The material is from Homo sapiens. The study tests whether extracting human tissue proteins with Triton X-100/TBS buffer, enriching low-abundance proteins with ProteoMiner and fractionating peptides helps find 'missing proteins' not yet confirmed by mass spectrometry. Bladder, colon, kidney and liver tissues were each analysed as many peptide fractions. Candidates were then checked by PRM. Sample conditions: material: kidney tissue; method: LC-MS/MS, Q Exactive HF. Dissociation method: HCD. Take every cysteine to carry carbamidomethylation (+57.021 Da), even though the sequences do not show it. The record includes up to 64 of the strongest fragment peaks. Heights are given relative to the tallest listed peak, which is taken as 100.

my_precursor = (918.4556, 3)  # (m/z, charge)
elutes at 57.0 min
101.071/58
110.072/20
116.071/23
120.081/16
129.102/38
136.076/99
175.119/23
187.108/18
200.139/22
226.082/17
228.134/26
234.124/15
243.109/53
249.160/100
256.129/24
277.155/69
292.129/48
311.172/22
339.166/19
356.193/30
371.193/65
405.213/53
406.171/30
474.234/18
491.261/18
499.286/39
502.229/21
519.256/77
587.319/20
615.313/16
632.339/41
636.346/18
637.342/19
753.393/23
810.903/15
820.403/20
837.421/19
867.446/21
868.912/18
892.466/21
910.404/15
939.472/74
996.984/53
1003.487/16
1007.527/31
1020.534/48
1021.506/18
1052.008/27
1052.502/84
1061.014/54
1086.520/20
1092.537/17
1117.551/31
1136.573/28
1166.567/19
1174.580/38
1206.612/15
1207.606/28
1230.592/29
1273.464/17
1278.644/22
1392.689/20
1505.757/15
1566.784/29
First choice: IYQNIQDGSLDLNAAESGVQHKPSAP isolated at M+1
Confidence: fairly high
Modifications: none | Intensity explained: 74% | Bonds covered: 19 of 25
Ions assigned:
m/z 101.071: imm Q
m/z 110.072: imm H
m/z 116.071: y1
m/z 136.076: imm Y
m/z 187.108: y2
m/z 200.139: int(NI-CO)
m/z 228.134: int(NI)
m/z 243.109: int(QN)
m/z 249.160: a2
m/z 256.129: y3-H2O
m/z 277.155: b2
m/z 292.129: int(YQ)
m/z 356.193: int(QNI)
m/z 371.193: y4
m/z 405.213: b3
m/z 406.171: int(YQN)
m/z 491.261: a4
m/z 499.286: y5
m/z 502.229: b4-NH3
m/z 519.256: b4
m/z 615.313: b5-NH3
m/z 632.339: b5
m/z 636.346: y6
m/z 753.393: y15++
m/z 810.903: y16++
m/z 867.446: y17++
m/z 939.472: y19++
m/z 996.984: y20++
m/z 1007.527: y10
m/z 1052.008: y21-H2O++
m/z 1052.502: y21-NH3++
m/z 1061.014: y21++
m/z 1117.551: y22++
m/z 1136.573: y11
m/z 1174.580: y23++
m/z 1207.606: y12
m/z 1278.644: y13
m/z 1392.689: y14